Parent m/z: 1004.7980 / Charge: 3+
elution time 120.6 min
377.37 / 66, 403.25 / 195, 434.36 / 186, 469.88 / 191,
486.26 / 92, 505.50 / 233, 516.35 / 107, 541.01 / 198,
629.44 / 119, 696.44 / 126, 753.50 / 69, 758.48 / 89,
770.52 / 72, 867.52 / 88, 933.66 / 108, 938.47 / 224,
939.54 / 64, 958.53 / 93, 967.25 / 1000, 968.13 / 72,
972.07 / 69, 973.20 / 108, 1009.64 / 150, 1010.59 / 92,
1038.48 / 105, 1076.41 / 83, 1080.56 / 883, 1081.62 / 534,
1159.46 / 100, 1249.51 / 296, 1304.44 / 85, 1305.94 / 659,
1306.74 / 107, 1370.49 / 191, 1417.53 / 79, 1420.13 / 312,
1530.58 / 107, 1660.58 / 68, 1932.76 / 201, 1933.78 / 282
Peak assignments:
y3 +EVR	403.25
y4 +L	516.35
y5 +L	629.44
y6 +E	758.48
y16	1932.76
y16(2+)	967.25
y22(2+)	1159.46
b4	486.26
b6 +PL	696.44
b7 +G	753.50
b7(2+)	377.37
b9 +GG	867.52
b9(2+)	434.36
b10 +A	938.47
b10(2+)	469.88
b11 +A	1009.64
b11(2+)	505.50
b12 +A	1080.56
b12(2+)	541.01
b24(2+)	1249.51
b25(2+) +L	1305.94
b26(2+) +E	1370.49
b27(2+) +V	1420.13
b11 iso1	1010.59
b12 iso1	1081.62
y16 iso1	1933.78
Interpretation: [+229.1629]-AAGGPLGGGAAAPEDDDEDDDEELLEVR [high]
Intensity explained: 85%
Bonds covered: 13 of 27
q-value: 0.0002
Species: Homo sapiens

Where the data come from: The sample is from Homo sapiens. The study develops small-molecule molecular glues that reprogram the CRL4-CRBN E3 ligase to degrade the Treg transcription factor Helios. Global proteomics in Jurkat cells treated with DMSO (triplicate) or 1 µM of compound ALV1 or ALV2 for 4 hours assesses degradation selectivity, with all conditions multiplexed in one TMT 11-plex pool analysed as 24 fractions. Protease: trypsin. The spectra come from Orbitrap Fusion Lumos, and fragmentation was by CID. Fragments were measured at unit resolution, so match them within 0.5 m/z.